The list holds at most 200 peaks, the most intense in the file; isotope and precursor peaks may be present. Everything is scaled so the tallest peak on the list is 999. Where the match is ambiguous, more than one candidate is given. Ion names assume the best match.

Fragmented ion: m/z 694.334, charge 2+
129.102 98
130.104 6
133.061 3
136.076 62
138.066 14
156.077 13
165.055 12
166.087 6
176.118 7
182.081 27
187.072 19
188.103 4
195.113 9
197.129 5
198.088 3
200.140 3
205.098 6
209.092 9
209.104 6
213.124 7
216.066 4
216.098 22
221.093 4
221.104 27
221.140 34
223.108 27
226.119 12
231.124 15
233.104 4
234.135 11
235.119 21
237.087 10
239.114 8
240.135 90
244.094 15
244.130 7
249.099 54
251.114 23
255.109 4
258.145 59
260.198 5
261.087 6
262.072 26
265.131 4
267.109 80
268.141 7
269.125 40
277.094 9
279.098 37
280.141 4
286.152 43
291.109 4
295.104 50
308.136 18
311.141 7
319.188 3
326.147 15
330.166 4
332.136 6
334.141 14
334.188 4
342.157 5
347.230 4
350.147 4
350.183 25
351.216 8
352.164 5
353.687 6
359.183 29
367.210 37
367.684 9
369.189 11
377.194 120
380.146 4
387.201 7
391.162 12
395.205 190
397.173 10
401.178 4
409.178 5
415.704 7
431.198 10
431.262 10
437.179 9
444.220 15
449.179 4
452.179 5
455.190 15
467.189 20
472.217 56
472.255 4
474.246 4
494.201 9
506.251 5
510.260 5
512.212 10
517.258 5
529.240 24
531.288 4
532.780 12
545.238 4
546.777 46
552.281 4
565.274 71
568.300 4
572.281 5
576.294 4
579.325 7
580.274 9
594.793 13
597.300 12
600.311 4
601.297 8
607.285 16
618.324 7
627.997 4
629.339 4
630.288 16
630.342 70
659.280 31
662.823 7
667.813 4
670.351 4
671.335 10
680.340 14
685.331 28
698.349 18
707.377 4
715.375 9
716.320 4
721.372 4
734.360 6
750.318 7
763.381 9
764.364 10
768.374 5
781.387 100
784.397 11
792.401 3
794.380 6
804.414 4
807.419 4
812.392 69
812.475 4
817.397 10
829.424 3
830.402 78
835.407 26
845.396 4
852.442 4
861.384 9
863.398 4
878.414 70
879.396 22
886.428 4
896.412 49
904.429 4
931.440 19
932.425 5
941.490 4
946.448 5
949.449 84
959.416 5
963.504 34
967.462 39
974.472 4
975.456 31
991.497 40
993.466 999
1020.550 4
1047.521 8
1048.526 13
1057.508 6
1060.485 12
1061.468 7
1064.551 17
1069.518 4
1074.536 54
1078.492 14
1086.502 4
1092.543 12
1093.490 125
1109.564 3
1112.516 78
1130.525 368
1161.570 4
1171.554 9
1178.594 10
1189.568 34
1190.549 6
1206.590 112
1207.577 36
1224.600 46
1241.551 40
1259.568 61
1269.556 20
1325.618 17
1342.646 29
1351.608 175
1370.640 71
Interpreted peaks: 182.081 (y1 +Y) | 397.173 (y3 +TN) | 510.260 (y4 +L) | 781.387 (y6 +RD) | 896.412 (y7 +D) | 993.466 (y8 +P) | 1130.525 (y9 +H) | 1259.568 (y10 +E) | 630.288 (y10 2+) | 258.145 (b2 +KE) | 395.205 (b3 +H) | 607.285 (b5 +PD) | 763.381 (b6 +R) | 878.414 (b7 +D) | 991.497 (b8 +L) | 1092.543 (b9 +T) | 546.777 (b9 2+) | 1206.590 (b10 +N) | 279.098 (y2-NH3) | 380.146 (y3-NH3) | 764.364 (y6-NH3) | 975.456 (y8-H2O) | 1112.516 (y9-H2O) | 1241.551 (y10-H2O) | 240.135 (b2-H2O) | 377.194 (b3-H2O) | 474.246 (b4-H2O) | 861.384 (b7-NH3) | 431.198 (b7-NH3 2+) | 974.472 (b8-NH3) | 1074.536 (b9-H2O) | 1189.568 (b10-NH3) | 594.793 (b10-H2O 2+) | 367.210 (a3) | 963.504 (a8) | 1064.551 (a9) | 1178.594 (a10) | 685.331 (p-H2O 2+) | 188.103 (internal TN-CO) | 198.088 (internal TN-H2O) | 216.098 (internal TN) | 235.119 (internal HP) | 239.114 (internal EH-CO) | 249.099 (internal EH-H2O) | 267.109 (internal EH) | 330.166 (internal DLT) | 350.147 (internal HPD) | 369.189 (internal PDR) | 506.251 (internal HPDR) | 597.300 (internal PDRDL) | 698.349 (internal PDRDLT) | 136.076 (imm Y)
Candidates: {"KEHPDRDLTNY": "99%"}
Chemical formula: C59H90N18O21; Bond coverage: 10 of 10; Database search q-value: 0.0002; Organism: Caenorhabditis elegans; Neutral mass: 1386.653 Da

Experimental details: In terms of species, the sample is from Caenorhabditis elegans. Experimental condition: strain: syp-4::ha(ie29); gfp::cosa-1(meIs8); genotype: HA-tagged SYP-4, GFP-tagged COSA-1; material: meiotic nuclei from germline; time: young adult (48 hours after L1); medium: peptone-enriched nematode growth medium with E. coli OP50; treatment: bait: anti-HA antibody (SYP-4::HA); extract: anti-HA immunoprecipitation, in-gel digestion. The proteins underwent chymotrypsin digestion.